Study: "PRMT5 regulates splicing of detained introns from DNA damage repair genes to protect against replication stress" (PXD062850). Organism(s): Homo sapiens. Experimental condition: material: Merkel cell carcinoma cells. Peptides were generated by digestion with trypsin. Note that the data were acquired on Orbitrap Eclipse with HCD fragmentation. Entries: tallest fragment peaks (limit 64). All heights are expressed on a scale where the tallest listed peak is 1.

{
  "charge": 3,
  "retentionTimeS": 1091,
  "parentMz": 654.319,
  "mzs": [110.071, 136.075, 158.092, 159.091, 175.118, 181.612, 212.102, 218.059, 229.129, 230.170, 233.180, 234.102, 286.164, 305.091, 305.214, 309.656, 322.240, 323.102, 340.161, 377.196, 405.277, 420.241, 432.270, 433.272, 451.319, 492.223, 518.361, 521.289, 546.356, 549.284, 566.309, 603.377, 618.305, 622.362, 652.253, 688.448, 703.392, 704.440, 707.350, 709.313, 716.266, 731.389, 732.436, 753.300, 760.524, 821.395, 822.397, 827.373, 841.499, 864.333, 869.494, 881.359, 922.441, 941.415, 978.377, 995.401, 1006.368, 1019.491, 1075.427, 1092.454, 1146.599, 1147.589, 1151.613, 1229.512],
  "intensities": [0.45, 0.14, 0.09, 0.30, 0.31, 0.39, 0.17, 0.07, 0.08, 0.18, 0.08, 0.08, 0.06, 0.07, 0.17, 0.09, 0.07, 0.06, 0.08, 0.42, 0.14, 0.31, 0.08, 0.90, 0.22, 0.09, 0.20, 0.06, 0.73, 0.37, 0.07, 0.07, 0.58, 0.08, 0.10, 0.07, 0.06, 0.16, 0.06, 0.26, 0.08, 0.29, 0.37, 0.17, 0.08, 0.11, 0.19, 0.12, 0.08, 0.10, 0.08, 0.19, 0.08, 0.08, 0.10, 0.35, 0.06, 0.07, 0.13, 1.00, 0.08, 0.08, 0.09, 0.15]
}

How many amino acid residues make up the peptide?
Number of residues: 13.

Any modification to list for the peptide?
Yes, the following: a TMTpro tag on the N-terminus and carbamidomethylation on C9.

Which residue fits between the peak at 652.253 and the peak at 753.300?
Spacing 101.047 -> threonine (T), residue mass 101.048.

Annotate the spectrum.
175.118 is y1, 377.196 is y3, 492.223 is y4, 652.253 is y5, 753.300 is y6, 881.359 is y7, 995.401 is y8, 1092.454 is y9, 1229.512 is y10, 433.272 is b1, 546.356 is b2, 732.436 is b3, 869.494 is b4, 158.092 is y1-NH3, 229.129 is y2-NH3, 864.333 is y7-NH3, 978.377 is y8-NH3, 1075.427 is y9-NH3, 405.277 is a1, 518.361 is a2, 704.440 is a3, 841.499 is a4, 212.102 is internal PN, 340.161 is internal PNQ, 716.266 is internal PNQTC[Carbamidomethyl]D, 110.071 is imm(H), 159.091 is imm(W), 305.214 is tag ion

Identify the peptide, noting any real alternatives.
[TMTpro]-QIWHPNQTC[Carbamidomethyl]DMAR
Match probability: 99%

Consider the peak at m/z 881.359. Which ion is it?
It is y7 at m/z 881.359: the last 7 residues (QTCDMAR), charge 1+.

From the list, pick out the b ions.
b1, b2, b3 and b4.

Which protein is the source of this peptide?
E3 ubiquitin-protein ligase RNF19B (RNF19B, Q6ZMZ0), residues 243 to 255.

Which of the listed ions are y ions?
y1, y3, y4, y5, y6, y7, y8, y9 and y10.